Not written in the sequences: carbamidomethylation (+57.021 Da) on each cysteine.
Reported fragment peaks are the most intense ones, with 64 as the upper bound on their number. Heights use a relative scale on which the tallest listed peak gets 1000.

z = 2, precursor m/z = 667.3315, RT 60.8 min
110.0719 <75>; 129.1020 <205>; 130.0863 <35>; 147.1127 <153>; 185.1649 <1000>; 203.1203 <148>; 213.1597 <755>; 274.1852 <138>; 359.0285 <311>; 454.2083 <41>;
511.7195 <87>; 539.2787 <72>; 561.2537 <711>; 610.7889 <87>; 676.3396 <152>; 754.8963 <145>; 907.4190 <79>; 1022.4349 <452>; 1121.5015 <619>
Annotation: y1 +K at 147.1127 | y5 at 539.2787 | y6 +H at 676.3396 | y8 2+ +CA at 454.2083 | y9 +D at 1022.4349 | y9 2+ at 511.7195 | y10 +V at 1121.5015 | y10 2+ at 561.2537 | y11 2+ +V at 610.7889 | b2 +LV at 213.1597 | y1-H2O at 129.1020 | y1-NH3 at 130.0863 | a2 at 185.1649 | immonium H at 110.0719
Best match: LVVDCAHGATYK, 0.99
Mods: only the fixed ones
Error: -0.9 ppm
Share of listed intensity explained: 84%
Backbone bonds with an ion: 7 of 11
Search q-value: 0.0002
Source protein: Phosphoglucosamine mutase (glmM, Q88DV3)
Residues: 176-187
Organism: Pseudomonas putida
Measured neutral mass: 1332.648 Da
Order not shown by the fragments: C5-A6, G8-Y11

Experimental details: The sample was prepared from Pseudomonas putida KT2440. Sample details: strain: PaW85 (KT2440 isogenic); material: whole cells; genotype: wild type; medium: M9 glucose + casamino acids; time: mid-log phase. Proteolytic enzyme: trypsin. Instrument for these spectra: LTQ Orbitrap XL.